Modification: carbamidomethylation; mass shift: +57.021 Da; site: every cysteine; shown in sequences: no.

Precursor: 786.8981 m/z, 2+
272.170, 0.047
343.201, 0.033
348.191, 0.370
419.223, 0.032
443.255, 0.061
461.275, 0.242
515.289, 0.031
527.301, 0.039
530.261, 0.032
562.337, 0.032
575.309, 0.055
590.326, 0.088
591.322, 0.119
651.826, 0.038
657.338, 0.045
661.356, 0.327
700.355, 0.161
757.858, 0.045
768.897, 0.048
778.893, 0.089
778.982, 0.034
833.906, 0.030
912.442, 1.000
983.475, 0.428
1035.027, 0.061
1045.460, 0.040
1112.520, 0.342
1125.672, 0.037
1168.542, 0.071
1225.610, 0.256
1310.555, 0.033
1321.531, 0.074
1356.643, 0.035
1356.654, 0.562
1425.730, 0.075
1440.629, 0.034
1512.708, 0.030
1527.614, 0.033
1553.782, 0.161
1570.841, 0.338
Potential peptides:
#1 FK[+72.0211]LEAPDADELPR (prob. 75%)
Fragment ions:
272.170, 0.047 [y2]
343.201, 0.033 [?]
348.191, 0.370 [b2]
419.223, 0.032 [?]
443.255, 0.061 [?]
461.275, 0.242 [b3]
515.289, 0.031 [?]
527.301, 0.039 [?]
530.261, 0.032 [b9++]
562.337, 0.032 [?]
575.309, 0.055 [?]
590.326, 0.088 [b4]
591.322, 0.119 [?]
651.826, 0.038 [?]
657.338, 0.045 [?]
661.356, 0.327 [b5]
700.355, 0.161 [y6]
757.858, 0.045 [?]
768.897, 0.048 [?]
778.893, 0.089 [?]
778.982, 0.034 [?]
833.906, 0.030 [?]
912.442, 1.000 [y8]
983.475, 0.428 [y9]
1035.027, 0.061 [?]
1045.460, 0.040 [?]
1112.520, 0.342 [y10]
1125.672, 0.037 [?]
1168.542, 0.071 [?]
1225.610, 0.256 [y11]
1310.555, 0.033 [?]
1321.531, 0.074 [?]
1356.643, 0.035 [?]
1356.654, 0.562 [?]
1425.730, 0.075 [y12]
1440.629, 0.034 [?]
1512.708, 0.030 [?]
1527.614, 0.033 [?]
1553.782, 0.161 [?]
1570.841, 0.338 [?]

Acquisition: The sample material stems from Mus musculus. Sample details: material: kidney. The digesting enzyme was trypsin. Instrument: timsTOF Pro. Fragment m/z values are singly charged equivalents where a charge could be assigned, and as recorded otherwise.